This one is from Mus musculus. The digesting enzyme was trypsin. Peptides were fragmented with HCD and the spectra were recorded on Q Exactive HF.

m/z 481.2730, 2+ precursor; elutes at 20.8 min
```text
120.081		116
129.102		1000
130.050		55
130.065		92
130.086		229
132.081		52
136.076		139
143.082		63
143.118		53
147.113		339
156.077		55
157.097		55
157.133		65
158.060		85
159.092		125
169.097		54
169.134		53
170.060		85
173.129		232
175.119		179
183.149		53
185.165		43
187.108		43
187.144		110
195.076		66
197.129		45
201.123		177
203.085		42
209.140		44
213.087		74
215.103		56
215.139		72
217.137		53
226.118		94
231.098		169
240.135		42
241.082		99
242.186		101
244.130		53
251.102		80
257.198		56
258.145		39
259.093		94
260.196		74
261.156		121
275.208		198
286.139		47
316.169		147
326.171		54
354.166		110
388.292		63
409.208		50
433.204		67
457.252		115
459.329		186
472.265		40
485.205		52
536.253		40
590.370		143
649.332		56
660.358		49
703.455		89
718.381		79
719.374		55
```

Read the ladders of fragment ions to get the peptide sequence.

A neutral mass of 960.531 Da follows from the precursor at m/z 481.2730 with charge 2+.

Reading the y ions from the C-terminus, with water plus a proton (19.018) as the start:
y1 147.113: +128.095 = K
y2 275.208: +128.095 = K
y3 388.292: +113.084 = L/I
y4 459.329: +71.037 = A
y5 590.370: +131.041 = M
y6 703.455: +113.085 = L/I
MH+ exceeds the last y ion by 258.08, corresponding to a mass that would fit E + E

Combined: [258.08]LMALKK. These steps give only the mass of each gap. Read L as L or I.

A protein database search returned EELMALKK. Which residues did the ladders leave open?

258.08: EE, 258.085 by calculation
Whole peptide: calculated 960.531 Da, measured 960.531.

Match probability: 99%
Labelled peaks: 129.102 -> y(1)-H2O+, 147.113 -> y(1)+, 130.086 -> y(1)-NH3+, 275.208 -> y(2)+, 459.329 -> y(4)+, 231.098 -> a(2)+, 316.169 -> internal LMA, 590.370 -> y(5)+, 354.166 -> b(3)-H2O+, 241.082 -> b(2)-H2O+, 259.093 -> b(2)+, 703.455 -> y(6)+, 388.292 -> y(3)+, 257.198 -> y(2)-H2O+, 485.205 -> b(4)-H2O+, 472.265 -> precursor-H2O++